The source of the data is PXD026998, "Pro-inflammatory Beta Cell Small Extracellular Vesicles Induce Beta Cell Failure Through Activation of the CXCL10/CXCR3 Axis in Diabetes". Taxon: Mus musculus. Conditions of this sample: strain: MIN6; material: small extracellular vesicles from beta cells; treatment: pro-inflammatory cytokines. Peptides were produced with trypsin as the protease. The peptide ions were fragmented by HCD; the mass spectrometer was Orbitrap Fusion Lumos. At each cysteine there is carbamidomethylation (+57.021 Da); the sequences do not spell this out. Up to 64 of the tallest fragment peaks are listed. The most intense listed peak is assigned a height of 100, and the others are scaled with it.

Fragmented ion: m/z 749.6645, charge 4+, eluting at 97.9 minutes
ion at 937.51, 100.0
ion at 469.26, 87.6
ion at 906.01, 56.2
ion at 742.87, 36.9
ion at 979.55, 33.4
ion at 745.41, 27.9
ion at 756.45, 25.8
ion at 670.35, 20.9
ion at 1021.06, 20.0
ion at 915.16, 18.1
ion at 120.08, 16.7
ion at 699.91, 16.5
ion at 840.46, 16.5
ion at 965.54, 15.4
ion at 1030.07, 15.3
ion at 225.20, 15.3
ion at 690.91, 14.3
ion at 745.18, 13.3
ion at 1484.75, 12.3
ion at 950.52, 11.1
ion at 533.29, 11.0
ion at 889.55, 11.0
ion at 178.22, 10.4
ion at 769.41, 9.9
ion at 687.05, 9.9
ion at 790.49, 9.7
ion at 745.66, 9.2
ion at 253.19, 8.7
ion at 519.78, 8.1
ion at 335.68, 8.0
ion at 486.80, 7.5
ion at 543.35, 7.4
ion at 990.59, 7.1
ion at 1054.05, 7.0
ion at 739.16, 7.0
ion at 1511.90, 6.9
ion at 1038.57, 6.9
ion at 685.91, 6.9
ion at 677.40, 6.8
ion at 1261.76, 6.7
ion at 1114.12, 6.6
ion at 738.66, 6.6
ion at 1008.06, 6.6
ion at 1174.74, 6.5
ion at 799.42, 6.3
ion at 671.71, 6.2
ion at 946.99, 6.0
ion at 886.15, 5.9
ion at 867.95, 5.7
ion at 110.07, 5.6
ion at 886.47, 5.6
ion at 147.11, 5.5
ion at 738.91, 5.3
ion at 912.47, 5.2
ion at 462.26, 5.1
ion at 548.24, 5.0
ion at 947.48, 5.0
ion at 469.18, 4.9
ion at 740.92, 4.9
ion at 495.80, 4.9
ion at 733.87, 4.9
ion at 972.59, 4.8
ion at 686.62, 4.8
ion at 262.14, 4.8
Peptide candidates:
* (+26)-LLSHSLLVTLASHLPSDFTPAVHASLDK 65%
* something else 35%
What each peak is:
ion at 937.51, 100.0 y9+
ion at 469.26, 87.6 y9++
ion at 906.01, 56.2 b17++
ion at 742.87, 36.9 y14++
ion at 979.55, 33.4 b18++
ion at 745.41, 27.9 precursor-NH3++++
ion at 756.45, 25.8 b14++
ion at 670.35, 20.9 y6+
ion at 1021.06, 20.0 b19-H2O++
ion at 915.16, 18.1 y26+++
ion at 120.08, 16.7 immonium F
ion at 699.91, 16.5 b13++
ion at 840.46, 16.5 y8+
ion at 965.54, 15.4 ?
ion at 1030.07, 15.3 b19++
ion at 225.20, 15.3 a2+
ion at 690.91, 14.3 b13-H2O++
ion at 745.18, 13.3 ?
ion at 1484.75, 12.3 y14+
ion at 950.52, 11.1 b27+++
ion at 533.29, 11.0 y5+
ion at 889.55, 11.0 b8+
ion at 178.22, 10.4 ?
ion at 769.41, 9.9 ?
ion at 687.05, 9.9 b19+++
ion at 790.49, 9.7 b7+
ion at 745.66, 9.2 precursor-NH3++++ isotope
ion at 253.19, 8.7 b2+
ion at 519.78, 8.1 y10++
ion at 335.68, 8.0 y6++
ion at 486.80, 7.5 b9-H2O++
ion at 543.35, 7.4 b10-H2O++
ion at 990.59, 7.1 b9+
ion at 1054.05, 7.0 y20++
ion at 739.16, 7.0 ?
ion at 1511.90, 6.9 b14+
ion at 1038.57, 6.9 y10+
ion at 685.91, 6.9 ?
ion at 677.40, 6.8 b6+
ion at 1261.76, 6.7 b12+
ion at 1114.12, 6.6 b21++
ion at 738.66, 6.6 ?
ion at 1008.06, 6.6 ?
ion at 1174.74, 6.5 b11+
ion at 799.42, 6.3 y15++
ion at 671.71, 6.2 ?
ion at 946.99, 6.0 y18++
ion at 886.15, 5.9 y25+++
ion at 867.95, 5.7 y16++
ion at 110.07, 5.6 immonium H
ion at 886.47, 5.6 ?
ion at 147.11, 5.5 y1+
ion at 738.91, 5.3 ?
ion at 912.47, 5.2 ?
ion at 462.26, 5.1 y4+
ion at 548.24, 5.0 int(PSDFT)
ion at 947.48, 5.0 ?
ion at 469.18, 4.9 ?
ion at 740.92, 4.9 ?
ion at 495.80, 4.9 b9++
ion at 733.87, 4.9 y14-H2O++
ion at 972.59, 4.8 b9-H2O+
ion at 686.62, 4.8 y26++++
ion at 262.14, 4.8 y2+